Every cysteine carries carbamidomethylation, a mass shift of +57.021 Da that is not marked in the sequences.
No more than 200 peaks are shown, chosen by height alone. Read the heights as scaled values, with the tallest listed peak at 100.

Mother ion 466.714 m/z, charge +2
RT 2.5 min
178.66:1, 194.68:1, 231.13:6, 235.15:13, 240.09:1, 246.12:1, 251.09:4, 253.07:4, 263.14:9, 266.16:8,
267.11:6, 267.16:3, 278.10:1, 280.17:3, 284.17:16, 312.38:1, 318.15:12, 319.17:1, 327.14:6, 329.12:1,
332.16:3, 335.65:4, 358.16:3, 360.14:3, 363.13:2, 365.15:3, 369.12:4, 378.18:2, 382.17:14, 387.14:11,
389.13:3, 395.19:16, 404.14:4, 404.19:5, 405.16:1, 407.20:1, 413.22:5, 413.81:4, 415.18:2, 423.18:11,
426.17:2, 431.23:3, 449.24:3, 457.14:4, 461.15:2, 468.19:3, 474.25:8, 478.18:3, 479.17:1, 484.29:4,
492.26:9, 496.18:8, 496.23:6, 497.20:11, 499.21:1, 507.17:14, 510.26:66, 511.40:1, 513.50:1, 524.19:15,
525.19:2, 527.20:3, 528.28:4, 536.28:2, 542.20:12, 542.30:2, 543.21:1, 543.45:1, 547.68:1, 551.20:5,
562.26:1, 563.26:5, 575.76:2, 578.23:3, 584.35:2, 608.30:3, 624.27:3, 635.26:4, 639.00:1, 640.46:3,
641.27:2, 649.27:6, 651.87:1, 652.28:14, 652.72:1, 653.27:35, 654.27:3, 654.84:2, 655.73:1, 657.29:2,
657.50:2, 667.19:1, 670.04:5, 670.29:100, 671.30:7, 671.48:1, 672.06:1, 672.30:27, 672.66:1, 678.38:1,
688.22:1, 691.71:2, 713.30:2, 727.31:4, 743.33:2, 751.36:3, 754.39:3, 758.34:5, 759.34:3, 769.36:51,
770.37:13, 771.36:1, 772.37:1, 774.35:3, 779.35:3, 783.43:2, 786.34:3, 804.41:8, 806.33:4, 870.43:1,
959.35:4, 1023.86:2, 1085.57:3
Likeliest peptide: YVCPEHK
ID confidence: secure
Calculated mass: 931.4222 Da
Explained intensity: 52%
Bond coverage: 6 of 6
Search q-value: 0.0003
Protein match: Collagen-like protein (A0A8K1SSP5)
Measured neutral mass: 931.413 Da
Order taken from the database: none
Peak identities: a2 (235.15), b2 (263.14), y2-H2O (266.16), y2 (284.17), y5-NH3²⁺ (327.14), y5²⁺ (335.65), b3-H2O (405.16), y3 (413.22), y4-H2O (492.26), y4 (510.26), internal CPEH (524.19), b5 (649.27), y5-H2O (652.28), y5-NH3 (653.27), y5-NH3 M+1 (654.27), y5 (670.29), y5 M+1 (671.30), y6-H2O (751.36), y6 (769.36), y6 M+1 (770.37), b6 (786.34)

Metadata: The digesting enzyme was trypsin. Instrument = timsTOF Pro.